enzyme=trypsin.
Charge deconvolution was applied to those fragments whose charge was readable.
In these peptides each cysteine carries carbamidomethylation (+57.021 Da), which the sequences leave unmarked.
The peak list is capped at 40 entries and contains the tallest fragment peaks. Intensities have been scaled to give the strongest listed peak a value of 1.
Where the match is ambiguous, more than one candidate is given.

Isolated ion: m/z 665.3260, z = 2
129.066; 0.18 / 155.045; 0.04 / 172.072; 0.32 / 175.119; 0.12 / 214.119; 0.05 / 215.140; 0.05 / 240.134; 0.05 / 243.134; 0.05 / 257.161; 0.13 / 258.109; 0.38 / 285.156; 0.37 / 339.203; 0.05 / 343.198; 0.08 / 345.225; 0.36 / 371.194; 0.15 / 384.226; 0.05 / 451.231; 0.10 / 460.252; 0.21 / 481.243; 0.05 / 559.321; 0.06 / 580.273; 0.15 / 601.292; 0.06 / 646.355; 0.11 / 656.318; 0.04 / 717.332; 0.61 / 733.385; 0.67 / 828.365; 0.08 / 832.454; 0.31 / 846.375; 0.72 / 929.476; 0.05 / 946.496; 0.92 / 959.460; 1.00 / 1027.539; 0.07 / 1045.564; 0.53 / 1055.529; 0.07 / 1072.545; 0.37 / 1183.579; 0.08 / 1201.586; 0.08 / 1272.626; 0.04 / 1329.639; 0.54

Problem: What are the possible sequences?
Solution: GAEILEHEFER, probability 99%

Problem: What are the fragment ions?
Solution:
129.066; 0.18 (b2) / 155.045; 0.04 (?) / 172.072; 0.32 (?) / 175.119; 0.12 (y1) / 214.119; 0.05 (?) / 215.140; 0.05 (internal-EI-28) / 240.134; 0.05 (?) / 243.134; 0.05 (internal-EI) / 257.161; 0.13 (?) / 258.109; 0.38 (b3) / 285.156; 0.37 (?) / 339.203; 0.05 (?) / 343.198; 0.08 (a4) / 345.225; 0.36 (?) / 371.194; 0.15 (b4) / 384.226; 0.05 (?) / 451.231; 0.10 (y3) / 460.252; 0.21 (?) / 481.243; 0.05 (?) / 559.321; 0.06 (?) / 580.273; 0.15 (y4) / 601.292; 0.06 (y9(2+)) / 646.355; 0.11 (?) / 656.318; 0.04 (parent-18(2+)) / 717.332; 0.61 (y5) / 733.385; 0.67 (?) / 828.365; 0.08 (y6-18) / 832.454; 0.31 (?) / 846.375; 0.72 (y6) / 929.476; 0.05 (?) / 946.496; 0.92 (?) / 959.460; 1.00 (y7) / 1027.539; 0.07 (?) / 1045.564; 0.53 (?) / 1055.529; 0.07 (?) / 1072.545; 0.37 (y8) / 1183.579; 0.08 (y9-18) / 1201.586; 0.08 (y9) / 1272.626; 0.04 (y10) / 1329.639; 0.54 (parent)